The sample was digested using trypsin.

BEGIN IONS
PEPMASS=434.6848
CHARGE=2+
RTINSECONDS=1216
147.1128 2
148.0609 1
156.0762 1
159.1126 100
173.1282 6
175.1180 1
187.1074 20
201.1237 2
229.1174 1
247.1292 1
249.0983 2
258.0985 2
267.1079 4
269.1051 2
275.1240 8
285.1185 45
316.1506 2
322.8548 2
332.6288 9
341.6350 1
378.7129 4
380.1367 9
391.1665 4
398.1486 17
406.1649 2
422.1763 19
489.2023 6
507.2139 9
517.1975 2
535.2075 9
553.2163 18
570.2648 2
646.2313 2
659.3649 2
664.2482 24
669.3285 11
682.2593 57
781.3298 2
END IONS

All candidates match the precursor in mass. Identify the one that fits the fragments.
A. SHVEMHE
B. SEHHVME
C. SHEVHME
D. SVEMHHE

D
Matched b and y ions by option: 4 for A, 3 for B, 3 for C and 10 for D.

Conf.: firm, 99%
Interpreted peaks:
148.06  y1
285.12  y2
422.18  y3
553.22  y4
682.26  y5
341.64  y5 2+
781.33  y6
391.17  y6 2+
187.11  b2
316.15  b3
267.11  y2-H2O
535.21  y4-H2O
664.25  y5-H2O
332.63  y5-H2O 2+
159.11  a2
201.12  int. VE-CO
229.12  int. VE
247.13  int. HH-CO
269.11  int. MH
275.12  int. HH
380.14  int. EMH-H2O
398.15  int. EMH
406.16  int. MHH